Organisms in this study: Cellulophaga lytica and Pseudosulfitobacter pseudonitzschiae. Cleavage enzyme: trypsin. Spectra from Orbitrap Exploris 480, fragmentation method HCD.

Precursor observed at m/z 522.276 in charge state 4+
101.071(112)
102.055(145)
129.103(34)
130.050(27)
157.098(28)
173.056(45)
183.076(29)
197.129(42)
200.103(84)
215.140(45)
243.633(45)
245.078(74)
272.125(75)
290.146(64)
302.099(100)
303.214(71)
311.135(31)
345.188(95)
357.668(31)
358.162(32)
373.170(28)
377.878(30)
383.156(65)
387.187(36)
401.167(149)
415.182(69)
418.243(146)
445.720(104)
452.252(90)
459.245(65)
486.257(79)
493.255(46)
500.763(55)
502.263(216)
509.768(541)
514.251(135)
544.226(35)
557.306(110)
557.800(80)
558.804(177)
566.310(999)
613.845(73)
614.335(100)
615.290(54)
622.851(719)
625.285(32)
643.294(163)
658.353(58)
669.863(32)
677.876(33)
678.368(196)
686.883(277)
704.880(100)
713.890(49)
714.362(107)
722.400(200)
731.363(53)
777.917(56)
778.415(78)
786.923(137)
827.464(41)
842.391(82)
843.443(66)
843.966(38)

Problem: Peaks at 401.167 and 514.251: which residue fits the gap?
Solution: The two peaks differ by 113.084; this matches leucine or isoleucine (L/I), residue mass 113.084.

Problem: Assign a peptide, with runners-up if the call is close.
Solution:
1) VGDEIEAQILTLDRDDRK, 0.99

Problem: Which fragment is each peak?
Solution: 101.071 is Imm-Q, 102.055 is Imm-E, 129.103 is a2, 157.098 is b2, 173.056 is GD internal, 197.129 is LT-H2O internal, 200.103 is AQ internal, 215.140 is LT internal, 245.078 is DE internal, 272.125 is b3, 302.099 is GDE internal, 303.214 is y2, 345.188 is y5++, 358.162 is DEI internal, 373.170 is a4, 377.878 is y9+++, 383.156 is b4-H2O, 401.167 is b4, 415.182 is GDEI internal, 418.243 is y3, 459.245 is y7++, 486.257 is a5, 500.763 is y8-H2O++, 509.768 is y8++, 514.251 is b5, 557.306 is y9-H2O++, 557.800 is y9-NH3++, 566.310 is y9++, 613.845 is y10-H2O++, 614.335 is y10-NH3++, 622.851 is y10++, 625.285 is b6-H2O, 643.294 is b6, 677.876 is y11-H2O++, 678.368 is y11-NH3++, 686.883 is y11++, 713.890 is y12-NH3++, 722.400 is y12++, 777.917 is y13-H2O++, 778.415 is y13-NH3++, 786.923 is y13++, 842.391 is b8

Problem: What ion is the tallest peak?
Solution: m/z 566.310 corresponds to y9++, i.e. the last 9 residues (LTLDRDDRK), charge 2+.

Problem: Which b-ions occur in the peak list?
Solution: b2, b3, b4, b5, b6 and b8.

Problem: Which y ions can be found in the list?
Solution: y2, y3, y5, y7, y8, y9, y10, y11, y12 and y13.